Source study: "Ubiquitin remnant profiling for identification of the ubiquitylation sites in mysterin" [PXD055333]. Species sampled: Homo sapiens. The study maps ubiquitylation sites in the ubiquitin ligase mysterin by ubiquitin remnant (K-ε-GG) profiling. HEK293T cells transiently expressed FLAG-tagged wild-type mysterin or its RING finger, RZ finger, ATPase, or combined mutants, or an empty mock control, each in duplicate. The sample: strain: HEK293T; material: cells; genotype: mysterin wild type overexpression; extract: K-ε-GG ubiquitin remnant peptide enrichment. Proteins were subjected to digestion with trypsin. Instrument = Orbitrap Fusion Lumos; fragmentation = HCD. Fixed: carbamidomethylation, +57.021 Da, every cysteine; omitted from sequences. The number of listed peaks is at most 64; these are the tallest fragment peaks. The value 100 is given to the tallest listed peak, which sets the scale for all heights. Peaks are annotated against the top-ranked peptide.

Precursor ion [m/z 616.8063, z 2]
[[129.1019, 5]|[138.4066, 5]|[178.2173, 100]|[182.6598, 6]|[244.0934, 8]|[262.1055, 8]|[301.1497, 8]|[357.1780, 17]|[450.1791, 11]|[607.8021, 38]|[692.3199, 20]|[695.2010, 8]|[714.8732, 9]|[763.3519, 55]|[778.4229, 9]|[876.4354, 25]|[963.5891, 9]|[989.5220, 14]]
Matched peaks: {"y3 +CDR": 450.18, "y4 +K(+114.04)": 692.32, "y5 +A": 763.35, "y6 +L": 876.44, "y7 +L": 989.52, "b2 +QD": 244.09, "b3 +L": 357.18, "precursor-H2O 2+": 607.80}
Sequence: QDLLAK(+114.04)CDR, very high, 99%
Mass error: +0.1 ppm; Share of listed intensity explained: 53%; Taxon: Homo sapiens; Neutral mass: 1231.598 Da; Stretches of unproven order: Q1-D2, C7-R9